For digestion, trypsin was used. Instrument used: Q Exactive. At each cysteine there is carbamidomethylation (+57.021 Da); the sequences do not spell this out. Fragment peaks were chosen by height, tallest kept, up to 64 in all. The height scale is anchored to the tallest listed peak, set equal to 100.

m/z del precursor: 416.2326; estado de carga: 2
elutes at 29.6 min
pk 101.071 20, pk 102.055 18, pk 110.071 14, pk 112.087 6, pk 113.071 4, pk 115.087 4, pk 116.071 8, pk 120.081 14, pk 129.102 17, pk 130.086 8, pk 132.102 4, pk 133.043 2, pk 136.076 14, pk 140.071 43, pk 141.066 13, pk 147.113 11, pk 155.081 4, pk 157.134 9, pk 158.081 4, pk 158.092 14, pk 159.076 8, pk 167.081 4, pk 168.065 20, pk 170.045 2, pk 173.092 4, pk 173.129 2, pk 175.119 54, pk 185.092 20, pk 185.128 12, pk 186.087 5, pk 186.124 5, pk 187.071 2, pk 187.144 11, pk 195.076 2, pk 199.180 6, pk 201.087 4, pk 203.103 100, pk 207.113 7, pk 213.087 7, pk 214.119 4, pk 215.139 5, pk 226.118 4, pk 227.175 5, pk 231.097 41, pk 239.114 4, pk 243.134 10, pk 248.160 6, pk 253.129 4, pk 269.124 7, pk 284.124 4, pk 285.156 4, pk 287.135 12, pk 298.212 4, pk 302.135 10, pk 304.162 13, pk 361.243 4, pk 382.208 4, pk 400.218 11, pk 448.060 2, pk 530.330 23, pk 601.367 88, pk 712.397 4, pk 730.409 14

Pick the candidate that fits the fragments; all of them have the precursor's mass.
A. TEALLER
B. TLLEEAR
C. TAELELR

A, sequence TEALLER. How many b and y ions match? 7 for A, 3 for B and 5 for C.

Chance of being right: 98%
Annotated peaks: 175.119 y1+, 304.162 y2+, 530.330 y4+, 601.367 y5+, 730.409 y6+, 231.097 b2+, 302.135 b3+, 158.092 y1-NH3+, 287.135 y2-NH3+, 400.218 y3-NH3+, 712.397 y6-H2O+, 213.087 b2-H2O+, 284.124 b3-H2O+, 203.103 a2+, 157.134 internal AL-CO, 173.092 internal EA-CO, 185.128 internal AL, 199.180 internal LL-CO, 201.087 internal EA, 215.139 internal LE-CO, 227.175 internal LL, 243.134 internal LE, 298.212 internal ALL, 102.055 imm E, 112.087 imm R-NH3